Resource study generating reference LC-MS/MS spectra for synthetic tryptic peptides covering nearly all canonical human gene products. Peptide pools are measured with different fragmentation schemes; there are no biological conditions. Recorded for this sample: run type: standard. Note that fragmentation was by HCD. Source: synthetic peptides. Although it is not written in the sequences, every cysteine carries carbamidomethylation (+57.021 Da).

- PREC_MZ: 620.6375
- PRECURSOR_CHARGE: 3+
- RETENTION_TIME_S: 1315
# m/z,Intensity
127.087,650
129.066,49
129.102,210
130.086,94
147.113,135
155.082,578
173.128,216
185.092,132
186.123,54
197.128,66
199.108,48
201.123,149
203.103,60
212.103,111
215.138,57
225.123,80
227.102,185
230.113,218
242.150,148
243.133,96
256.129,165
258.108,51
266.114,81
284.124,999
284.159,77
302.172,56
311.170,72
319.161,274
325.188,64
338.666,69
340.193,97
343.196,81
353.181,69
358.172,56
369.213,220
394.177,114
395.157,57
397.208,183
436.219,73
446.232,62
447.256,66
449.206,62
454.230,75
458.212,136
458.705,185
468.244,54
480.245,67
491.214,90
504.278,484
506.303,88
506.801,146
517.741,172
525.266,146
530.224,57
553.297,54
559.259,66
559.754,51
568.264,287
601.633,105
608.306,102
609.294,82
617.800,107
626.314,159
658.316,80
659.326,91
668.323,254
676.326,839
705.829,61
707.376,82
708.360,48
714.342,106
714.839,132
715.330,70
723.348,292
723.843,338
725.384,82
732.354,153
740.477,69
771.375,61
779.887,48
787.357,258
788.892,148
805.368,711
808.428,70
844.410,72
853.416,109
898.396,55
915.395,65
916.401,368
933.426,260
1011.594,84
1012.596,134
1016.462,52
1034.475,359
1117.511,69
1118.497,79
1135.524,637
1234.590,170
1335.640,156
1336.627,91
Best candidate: GPELQTVTTQEGDGKGDK
Assignment confidence: 99%
Modifications: none | Elemental formula: C76H126N22O32 | Share of listed intensity explained: 85% | Measured neutral mass: 1858.891 Da
Marked peaks: 147.113 y1+ | 319.161 y3+ | 447.256 y4+ | 504.278 y5+ | 676.326 y7+ | 338.666 y7++ | 805.368 y8+ | 933.426 y9+ | 1034.475 y10+ | 517.741 y10++ | 1135.524 y11+ | 568.264 y11++ | 1234.590 y12+ | 617.800 y12++ | 1335.640 y13+ | 668.323 y13++ | 732.354 y14++ | 788.892 y15++ | 853.416 y16++ | 601.633 y17+++ | 155.082 b2+ | 284.124 b3+ | 397.208 b4+ | 525.266 b5+ | 626.314 b6+ | 725.384 b7+ | 771.375 b15++ | 129.102 y1-H2O+ | 130.086 y1-NH3+ | 658.316 y7-H2O+ | 787.357 y8-H2O+ | 916.401 y9-NH3+ | 458.212 y9-H2O++ | 458.705 y9-NH3++ | 1016.462 y10-H2O+ | 1117.511 y11-H2O+ | 1118.497 y11-NH3+ | 559.259 y11-H2O++ | 559.754 y11-NH3++ | 723.348 y14-H2O++ | 723.843 y14-NH3++ | 779.887 y15-H2O++ | 844.410 y16-H2O++ | 266.114 b3-H2O+ | 608.306 b6-H2O+ | 707.376 b7-H2O+ | 708.360 b7-NH3+ | 127.087 a2+ | 256.129 a3+ | 369.213 a4+ | 173.128 int TV-CO | 185.092 int TT-H2O | 186.123 int GK | 199.108 int PE-CO | 201.123 int TV | 203.103 int TT | 212.103 int QT-H2O | 215.138 int EL-CO | 225.123 int EL-H2O | 227.102 int PE | 230.113 int QT | 242.150 int LQ | 243.133 int EL | 258.108 int QE | 284.159 int TVT-H2O | 302.172 int TVT | 325.188 int LQT-H2O | 343.196 int LQT | 358.172 int GDGK | 468.244 int PELQ